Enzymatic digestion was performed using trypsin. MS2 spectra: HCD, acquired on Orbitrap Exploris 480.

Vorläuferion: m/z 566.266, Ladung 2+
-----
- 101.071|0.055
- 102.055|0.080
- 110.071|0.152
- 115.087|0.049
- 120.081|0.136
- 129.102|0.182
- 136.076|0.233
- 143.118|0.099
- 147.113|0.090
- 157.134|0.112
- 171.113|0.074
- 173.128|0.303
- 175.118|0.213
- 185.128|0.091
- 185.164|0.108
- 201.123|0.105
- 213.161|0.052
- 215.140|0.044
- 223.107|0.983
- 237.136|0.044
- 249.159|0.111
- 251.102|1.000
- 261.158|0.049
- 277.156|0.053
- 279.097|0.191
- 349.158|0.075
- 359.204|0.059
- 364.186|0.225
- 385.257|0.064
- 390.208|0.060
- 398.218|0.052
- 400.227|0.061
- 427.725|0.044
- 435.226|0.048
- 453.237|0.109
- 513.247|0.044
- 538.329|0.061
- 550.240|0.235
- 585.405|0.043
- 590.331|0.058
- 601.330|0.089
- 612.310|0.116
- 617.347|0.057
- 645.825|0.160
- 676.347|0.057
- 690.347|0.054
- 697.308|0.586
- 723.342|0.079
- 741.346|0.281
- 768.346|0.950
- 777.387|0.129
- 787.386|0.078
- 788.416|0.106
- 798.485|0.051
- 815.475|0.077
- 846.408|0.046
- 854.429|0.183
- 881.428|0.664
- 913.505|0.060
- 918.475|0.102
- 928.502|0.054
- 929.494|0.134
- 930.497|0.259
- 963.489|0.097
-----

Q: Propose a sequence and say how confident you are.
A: SYLAFC[Carbamidomethyl]NTR
P(correct): 0.99

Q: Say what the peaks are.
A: y(1) at 175.118, y(3) at 390.208, y(4) at 550.240, y(5) at 697.308, y(5) 2+ at 349.158, y(6) at 768.346, y(7) at 881.428, b(2) at 251.102, b(3) at 364.186, b(4) at 435.226, a(2) at 223.107, internal-LA-CO at 157.134, internal-LA at 185.128, internal-YL-CO at 249.159, internal-YL at 277.156, imm. F at 120.081, imm. Y at 136.076

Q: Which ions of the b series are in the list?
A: b2, b3 and b4.

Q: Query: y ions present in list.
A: y1, y3, y4, y5, y6 and y7.

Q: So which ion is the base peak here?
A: The identity of the m/z 251.102 peak is b(2): the first 2 residues (SY), charge 1+.